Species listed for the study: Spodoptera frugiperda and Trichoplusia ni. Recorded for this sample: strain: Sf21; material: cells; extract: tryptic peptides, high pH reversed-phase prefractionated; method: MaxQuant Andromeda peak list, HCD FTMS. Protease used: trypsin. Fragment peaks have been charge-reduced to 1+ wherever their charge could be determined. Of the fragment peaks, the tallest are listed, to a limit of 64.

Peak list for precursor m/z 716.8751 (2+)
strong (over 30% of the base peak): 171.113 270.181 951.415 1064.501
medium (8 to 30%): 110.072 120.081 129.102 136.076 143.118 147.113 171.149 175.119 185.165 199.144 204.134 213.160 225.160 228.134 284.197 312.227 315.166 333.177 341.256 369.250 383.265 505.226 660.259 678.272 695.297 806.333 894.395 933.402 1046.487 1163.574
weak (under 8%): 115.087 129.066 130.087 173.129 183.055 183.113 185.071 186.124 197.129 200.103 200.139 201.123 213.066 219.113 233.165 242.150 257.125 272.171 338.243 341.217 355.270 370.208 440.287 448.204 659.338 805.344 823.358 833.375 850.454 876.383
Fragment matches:
147.113  y1+ +K
204.134  y2+ +G
333.177  y3+ +E
448.204  y4+ +D
505.226  y5+ +G
695.297  y6+ +W(+3.99)
823.358  y7+ +Q
894.395  y8+ +A
951.415  y9+ +G
1064.501  y10+ +L
1163.574  y11+ +V
171.113  b2+ +VA
270.181  b3+ +V
369.250  b4+ +V
129.102  y1-H2O+
130.087  y1-NH3+
186.124  y2-H2O+
315.166  y3-H2O+
678.272  y6-NH3+
805.344  y7-H2O+
806.333  y7-NH3+
876.383  y8-H2O+
933.402  y9-H2O+
1046.487  y10-H2O+
143.118  a2+
341.256  a4+
129.066  GA internal
171.149  VV-CO internal
185.165  VL-CO internal
199.144  VV internal
200.103  AQ internal
213.160  VL internal
242.150  LGA internal
257.125  GAQ internal
312.227  VVL internal
341.217  VLGA internal
370.208  LGAQ internal
383.265  AVVL internal
Leading candidate: VAVVLGAQW(+3.99)GDEGK
Probability: 0.90
Close rivals: none found
PTMs: oxidation to kynurenine on W9; Elemental formula: C63H101N17O21; Bonds covered: 12 of 13; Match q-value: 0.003; Source protein: Adenylosuccinate synthetase (LOC118275336, A0A2H1W6Y8); Protein's organism: Spodoptera frugiperda; Neutral mass: 1431.736 Da; Residues whose order the peaks leave open: V1-A2